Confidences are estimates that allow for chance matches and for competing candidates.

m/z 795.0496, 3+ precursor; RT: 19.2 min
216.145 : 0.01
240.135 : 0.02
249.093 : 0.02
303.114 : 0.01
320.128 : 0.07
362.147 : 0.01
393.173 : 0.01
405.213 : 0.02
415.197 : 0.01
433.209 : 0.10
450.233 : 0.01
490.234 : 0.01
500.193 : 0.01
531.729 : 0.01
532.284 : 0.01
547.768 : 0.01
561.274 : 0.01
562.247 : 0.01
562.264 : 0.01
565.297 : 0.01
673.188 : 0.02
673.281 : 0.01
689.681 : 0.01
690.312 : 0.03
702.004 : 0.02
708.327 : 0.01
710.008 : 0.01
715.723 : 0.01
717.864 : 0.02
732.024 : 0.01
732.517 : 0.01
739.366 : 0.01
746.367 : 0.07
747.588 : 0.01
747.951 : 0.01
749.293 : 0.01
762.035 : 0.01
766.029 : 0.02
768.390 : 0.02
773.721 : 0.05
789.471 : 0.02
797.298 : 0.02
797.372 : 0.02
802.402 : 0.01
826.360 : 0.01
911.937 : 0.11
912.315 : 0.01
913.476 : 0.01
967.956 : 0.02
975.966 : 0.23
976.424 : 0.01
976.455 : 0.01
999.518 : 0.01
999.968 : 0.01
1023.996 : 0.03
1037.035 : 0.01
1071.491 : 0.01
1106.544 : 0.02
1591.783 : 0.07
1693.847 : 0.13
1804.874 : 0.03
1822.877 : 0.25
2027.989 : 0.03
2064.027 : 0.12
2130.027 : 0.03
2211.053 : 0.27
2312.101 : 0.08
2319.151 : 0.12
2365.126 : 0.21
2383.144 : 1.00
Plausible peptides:
#1 ATM(+15.99)LQETTGELVFEVDRDANK - 90%
Modified residues: oxidation on M3
Chemical formula: C100H163N27O38S
Calculated monoisotopic mass: 2382.1373 Da
Error: -4.3 ppm
Share of listed intensity explained: 71%
Bonds covered: 8 of 20
Source protein: Large ribosomal subunit protein uL23 (rplW, B2UMT8)
Measured neutral mass: 2382.127 Da
Peaks accounted for:
2383.144: p
2211.053: y19
1822.877: y16
975.966: y17++
1693.847: y15
2064.027: y18
911.937: y16++
433.209: b4
2312.101: y20
320.128: b3
746.367: y13++
773.721: p-CH4SO+++
1804.874: y16-H2O
690.312: b6
1023.996: y18-NH3++
717.864: y12++
405.213: a4
561.274: b5
673.281: b6-NH3
490.234: int(TM(+15.99)LQ)
415.197: b4-H2O

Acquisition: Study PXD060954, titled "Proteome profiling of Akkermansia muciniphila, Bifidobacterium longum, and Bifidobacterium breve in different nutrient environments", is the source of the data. The sample under study is from Akkermansia muciniphila ATCC BAA-835. Protein cleavage by trypsin. The peptides were measured on timsTOF Pro.